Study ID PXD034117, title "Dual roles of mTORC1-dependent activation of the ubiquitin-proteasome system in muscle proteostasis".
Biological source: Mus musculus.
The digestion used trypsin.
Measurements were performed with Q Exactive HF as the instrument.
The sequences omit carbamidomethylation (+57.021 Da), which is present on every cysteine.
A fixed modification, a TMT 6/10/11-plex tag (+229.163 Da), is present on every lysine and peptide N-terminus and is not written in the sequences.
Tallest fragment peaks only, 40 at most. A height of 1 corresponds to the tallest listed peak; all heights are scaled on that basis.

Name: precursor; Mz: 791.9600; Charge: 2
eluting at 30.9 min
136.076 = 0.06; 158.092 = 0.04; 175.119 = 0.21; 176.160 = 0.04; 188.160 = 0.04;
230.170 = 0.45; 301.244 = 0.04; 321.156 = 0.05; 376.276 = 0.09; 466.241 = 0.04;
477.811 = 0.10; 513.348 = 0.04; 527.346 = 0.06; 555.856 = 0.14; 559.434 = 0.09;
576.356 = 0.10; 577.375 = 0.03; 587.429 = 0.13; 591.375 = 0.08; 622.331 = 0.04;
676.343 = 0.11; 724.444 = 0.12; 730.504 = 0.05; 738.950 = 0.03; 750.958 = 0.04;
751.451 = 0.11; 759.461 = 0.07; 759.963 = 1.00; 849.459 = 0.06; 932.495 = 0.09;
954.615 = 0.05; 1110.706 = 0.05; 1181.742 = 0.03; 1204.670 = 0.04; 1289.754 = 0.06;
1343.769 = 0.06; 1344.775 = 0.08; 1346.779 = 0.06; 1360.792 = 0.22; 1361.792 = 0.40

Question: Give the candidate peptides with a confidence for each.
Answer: KM(+15.99)NLGVGAYR, probability 0.99

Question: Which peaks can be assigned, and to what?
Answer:
m/z 175.12: y1
m/z 466.24: y4
m/z 622.33: y6
m/z 849.46: y8
m/z 587.43: b1
m/z 158.09: y1-NH3
m/z 321.16: y2-NH3
m/z 932.50: y9-CH4SO
m/z 954.62: b5-CH4SO
m/z 1110.71: b7-CH4SO
m/z 1181.74: b8-CH4SO
m/z 559.43: a1
m/z 759.96: p-CH4SO 2+
m/z 136.08: Y immonium
m/z 230.17: intact tag

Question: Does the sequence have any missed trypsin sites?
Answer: 1 (after K1).

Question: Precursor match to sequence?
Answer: A theoretical m/z of 791.9606 puts the error at -0.8 ppm.

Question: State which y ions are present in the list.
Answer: y1, y4, y6 and y8.

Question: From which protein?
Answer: Aspartate aminotransferase, mitochondrial (Got2, P05202), residues 59 to 68.